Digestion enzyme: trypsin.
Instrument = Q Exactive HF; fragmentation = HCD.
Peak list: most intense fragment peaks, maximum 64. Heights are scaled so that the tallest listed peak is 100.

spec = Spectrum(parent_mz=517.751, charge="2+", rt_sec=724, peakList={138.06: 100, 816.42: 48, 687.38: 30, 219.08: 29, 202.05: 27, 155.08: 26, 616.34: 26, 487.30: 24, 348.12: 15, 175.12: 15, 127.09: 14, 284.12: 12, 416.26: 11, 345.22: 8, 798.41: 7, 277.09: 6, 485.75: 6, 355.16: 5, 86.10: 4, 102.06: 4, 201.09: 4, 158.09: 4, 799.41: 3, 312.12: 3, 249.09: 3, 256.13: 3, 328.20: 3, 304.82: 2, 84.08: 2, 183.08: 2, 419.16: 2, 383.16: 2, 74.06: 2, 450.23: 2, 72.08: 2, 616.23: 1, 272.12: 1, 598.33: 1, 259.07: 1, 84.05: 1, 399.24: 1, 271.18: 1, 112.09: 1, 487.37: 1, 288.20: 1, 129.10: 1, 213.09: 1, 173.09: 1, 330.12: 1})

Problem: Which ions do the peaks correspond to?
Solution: immonium E-18 = 84.05, immonium L/I = 86.10, immonium E = 102.06, immonium R-17 = 112.09, b2-64 = 155.08, y1-17 = 158.09, internal-EA-28 = 173.09, y1 = 175.12, internal-EA-18 = 183.08, internal-EA = 201.09, b2 = 219.08, internal-M[Oxidation]E-28 = 249.09, internal-M[Oxidation]E-18 = 259.07, y2-17 = 271.18, internal-AEA = 272.12, internal-M[Oxidation]E = 277.09, b3-64 = 284.12, y2 = 288.20, y3-17 = 328.20, b3-18 = 330.12, y3 = 345.22, b3 = 348.12, b4-64 = 355.16, y4-17 = 399.24, y4 = 416.26, b4 = 419.16, precursor-64^2 = 485.75, y5 = 487.30, y6-18 = 598.33, y6 = 616.34, y7 = 687.38, y8-18 = 798.41, y8 = 816.42

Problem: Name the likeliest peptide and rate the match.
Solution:
* AM[Oxidation]EAEAAGLR	high, 99%

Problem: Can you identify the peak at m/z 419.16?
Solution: The identity of the m/z 419.16 peak is b4: the first 4 residues (AMEA), charge 1+.

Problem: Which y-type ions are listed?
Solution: y1, y2, y3, y4, y5, y6, y7 and y8.